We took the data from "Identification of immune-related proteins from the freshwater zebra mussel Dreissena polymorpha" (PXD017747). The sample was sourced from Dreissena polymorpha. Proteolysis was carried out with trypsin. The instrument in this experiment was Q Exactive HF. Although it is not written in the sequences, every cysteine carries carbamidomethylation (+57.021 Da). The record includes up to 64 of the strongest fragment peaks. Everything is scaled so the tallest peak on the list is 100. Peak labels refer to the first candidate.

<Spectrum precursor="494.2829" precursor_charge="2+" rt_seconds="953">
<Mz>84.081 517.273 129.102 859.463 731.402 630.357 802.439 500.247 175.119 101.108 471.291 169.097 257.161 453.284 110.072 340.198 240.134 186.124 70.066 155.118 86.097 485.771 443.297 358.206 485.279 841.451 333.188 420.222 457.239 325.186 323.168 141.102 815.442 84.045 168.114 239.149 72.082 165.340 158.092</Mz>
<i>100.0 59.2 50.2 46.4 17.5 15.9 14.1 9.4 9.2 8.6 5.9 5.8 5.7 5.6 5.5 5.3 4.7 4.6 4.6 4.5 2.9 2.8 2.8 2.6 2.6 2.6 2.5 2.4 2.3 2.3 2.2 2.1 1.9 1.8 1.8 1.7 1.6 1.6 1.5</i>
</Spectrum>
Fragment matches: 72.082 = Imm-V, 84.045 = Imm-Q-NH3, 84.081 = Imm-K-NH3, 101.108 = a1, 129.102 = y1-H2O, 168.114 = b2-H2O, 169.097 = b2-NH3, 186.124 = b2, 239.149 = b3-H2O, 240.134 = b3-NH3, 257.161 = b3, 340.198 = b4-H2O, 358.206 = b4, 485.279 = precursor-H2O++, 485.771 = precursor-NH3++, 630.357 = y6, 731.402 = y7, 802.439 = y8, 841.451 = b9, 859.463 = y9
Best match: KGATGQAQVK, 0.99
Modifications: none; Intensity explained: 70%; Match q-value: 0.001; Source protein: Uncharacterized protein (DPMN_014680, A0A9D4S4T4); Protein's organism: Dreissena polymorpha